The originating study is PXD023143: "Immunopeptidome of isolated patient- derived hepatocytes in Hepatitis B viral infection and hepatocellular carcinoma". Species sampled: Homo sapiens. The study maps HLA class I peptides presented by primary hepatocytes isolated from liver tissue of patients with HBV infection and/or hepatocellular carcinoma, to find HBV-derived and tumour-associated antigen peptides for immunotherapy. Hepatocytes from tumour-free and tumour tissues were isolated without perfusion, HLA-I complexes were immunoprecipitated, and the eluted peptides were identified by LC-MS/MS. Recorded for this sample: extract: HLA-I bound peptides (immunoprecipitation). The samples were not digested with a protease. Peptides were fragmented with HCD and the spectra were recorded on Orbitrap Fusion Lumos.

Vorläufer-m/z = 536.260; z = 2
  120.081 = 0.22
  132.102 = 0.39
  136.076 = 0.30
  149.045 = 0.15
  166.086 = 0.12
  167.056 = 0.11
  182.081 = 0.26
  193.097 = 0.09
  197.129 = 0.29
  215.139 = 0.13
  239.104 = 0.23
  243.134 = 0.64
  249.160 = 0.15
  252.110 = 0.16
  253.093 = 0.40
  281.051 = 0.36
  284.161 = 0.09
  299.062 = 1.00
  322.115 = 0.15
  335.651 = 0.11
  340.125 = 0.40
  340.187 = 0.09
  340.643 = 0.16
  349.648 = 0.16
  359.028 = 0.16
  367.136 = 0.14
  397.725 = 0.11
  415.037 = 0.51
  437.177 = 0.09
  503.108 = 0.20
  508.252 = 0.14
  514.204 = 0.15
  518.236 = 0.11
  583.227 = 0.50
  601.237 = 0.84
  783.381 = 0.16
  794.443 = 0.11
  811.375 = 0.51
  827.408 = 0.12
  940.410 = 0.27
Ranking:
  NHDFSPLEI	99%
Elemental formula: C48H70N12O16
Calculated mass: 1070.5033 Da
Bonds covered: 7 of 8
Protein's organism: Homo sapiens
Order not fixed by the main ion series: N1-H2
Peak identities:
  120.081 = 0.22 [F immonium]
  132.102 = 0.39 [y1]
  136.076 = 0.30 [unknown]
  149.045 = 0.15 [unknown]
  166.086 = 0.12 [unknown]
  167.056 = 0.11 [unknown]
  182.081 = 0.26 [unknown]
  193.097 = 0.09 [unknown]
  197.129 = 0.29 [unknown]
  215.139 = 0.13 [unknown]
  239.104 = 0.23 [unknown]
  243.134 = 0.64 [y2-H2O]
  249.160 = 0.15 [unknown]
  252.110 = 0.16 [b2]
  253.093 = 0.40 [int. HD]
  281.051 = 0.36 [unknown]
  284.161 = 0.09 [unknown]
  299.062 = 1.00 [unknown]
  322.115 = 0.15 [unknown]
  335.651 = 0.11 [unknown]
  340.125 = 0.40 [unknown]
  340.187 = 0.09 [int. PLE]
  340.643 = 0.16 [b6-H2O^2]
  349.648 = 0.16 [b6^2]
  359.028 = 0.16 [unknown]
  367.136 = 0.14 [b3]
  397.725 = 0.11 [unknown]
  415.037 = 0.51 [unknown]
  437.177 = 0.09 [unknown]
  503.108 = 0.20 [unknown]
  508.252 = 0.14 [unknown]
  514.204 = 0.15 [b4]
  518.236 = 0.11 [unknown]
  583.227 = 0.50 [b5-H2O]
  601.237 = 0.84 [b5]
  783.381 = 0.16 [a7]
  794.443 = 0.11 [unknown]
  811.375 = 0.51 [b7]
  827.408 = 0.12 [unknown]
  940.410 = 0.27 [b8]